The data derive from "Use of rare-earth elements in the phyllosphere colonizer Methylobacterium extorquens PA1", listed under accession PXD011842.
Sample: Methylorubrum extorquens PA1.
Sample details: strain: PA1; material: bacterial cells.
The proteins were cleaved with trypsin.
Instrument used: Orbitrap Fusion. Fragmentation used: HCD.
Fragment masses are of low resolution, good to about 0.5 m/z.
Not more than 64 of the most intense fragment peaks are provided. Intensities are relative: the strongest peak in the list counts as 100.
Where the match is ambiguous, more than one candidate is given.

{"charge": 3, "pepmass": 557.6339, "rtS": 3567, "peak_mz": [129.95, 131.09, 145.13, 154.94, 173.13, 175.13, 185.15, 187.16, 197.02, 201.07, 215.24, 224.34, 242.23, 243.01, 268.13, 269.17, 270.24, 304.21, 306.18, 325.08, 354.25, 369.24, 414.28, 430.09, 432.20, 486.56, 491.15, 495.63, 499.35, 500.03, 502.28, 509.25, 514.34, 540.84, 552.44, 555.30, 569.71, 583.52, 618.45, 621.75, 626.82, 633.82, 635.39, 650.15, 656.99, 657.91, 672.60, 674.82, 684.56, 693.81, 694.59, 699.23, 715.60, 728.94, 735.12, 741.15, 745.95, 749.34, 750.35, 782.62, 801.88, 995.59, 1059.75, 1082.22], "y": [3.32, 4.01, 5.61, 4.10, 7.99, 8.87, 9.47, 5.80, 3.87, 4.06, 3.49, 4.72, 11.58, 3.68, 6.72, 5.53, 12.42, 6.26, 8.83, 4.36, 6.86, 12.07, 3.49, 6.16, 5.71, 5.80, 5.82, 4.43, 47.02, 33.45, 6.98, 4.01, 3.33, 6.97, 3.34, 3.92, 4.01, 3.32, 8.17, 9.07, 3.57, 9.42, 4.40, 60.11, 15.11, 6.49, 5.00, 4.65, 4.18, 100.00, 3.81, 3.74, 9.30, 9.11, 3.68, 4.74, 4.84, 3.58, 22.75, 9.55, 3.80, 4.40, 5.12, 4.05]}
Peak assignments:
m/z 175.13: y1+ +R
m/z 304.21: y2+ +E
m/z 499.35: y8++
m/z 621.75: y10++ +ML
m/z 650.15: y11++ +G
m/z 693.81: y12++ +S
m/z 750.35: y13++ +L
m/z 173.13: b2+ +AT
m/z 145.13: a2+
Peptide: ATLSGMLPPTLREER
Chance of being right: 0.99
Molecular formula: C71H123N21O23S | Precursor error: -1.4 ppm | Explained intensity: 44% | Bonds covered: 7 of 14 | Source protein: Translation initiation factor IF-2 (infB, A0A2N9AQR3) | Position in protein: 880-894 | Protein's organism: Methylorubrum extorquens | Order not fixed by the main ion series: A1-T2, M6-L7, P8-E13